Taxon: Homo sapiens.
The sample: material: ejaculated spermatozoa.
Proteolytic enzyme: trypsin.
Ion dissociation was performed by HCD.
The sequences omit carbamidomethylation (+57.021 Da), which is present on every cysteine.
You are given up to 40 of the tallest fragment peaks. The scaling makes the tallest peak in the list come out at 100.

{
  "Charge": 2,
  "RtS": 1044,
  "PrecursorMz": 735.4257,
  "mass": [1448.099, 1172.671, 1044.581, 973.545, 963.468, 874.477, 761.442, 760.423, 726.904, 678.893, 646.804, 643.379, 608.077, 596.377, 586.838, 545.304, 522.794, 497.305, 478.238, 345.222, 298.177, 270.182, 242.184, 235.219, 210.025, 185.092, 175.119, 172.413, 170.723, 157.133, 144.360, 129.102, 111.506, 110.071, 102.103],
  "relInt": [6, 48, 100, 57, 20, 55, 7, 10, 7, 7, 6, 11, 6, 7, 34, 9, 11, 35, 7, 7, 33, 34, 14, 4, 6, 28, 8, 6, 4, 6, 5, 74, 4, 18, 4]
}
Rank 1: (ac)-AAIKAVNSKAEVAR
Assignment confidence: high
Also possible: nothing close
Modified residues: acetylation on the N-terminus | Theoretical neutral mass: 1468.8362 Da | Mass error: +0.5 ppm | Species: Homo sapiens | Neutral mass: 1468.837 Da
Peak identities:
* 175.119 = y1
* 185.092 = b2
* 242.184 = IK internal
* 270.182 = a3
* 298.177 = b3
* 345.222 = y3
* 497.305 = b5
* 522.794 = y10++
* 545.304 = y5
* 586.838 = y11++
* 596.377 = b6
* 643.379 = y12++
* 678.893 = y13++
* 726.904 = parent-NH3++
* 760.423 = y7
* 874.477 = y8
* 973.545 = y9
* 1044.581 = y10
* 1172.671 = y11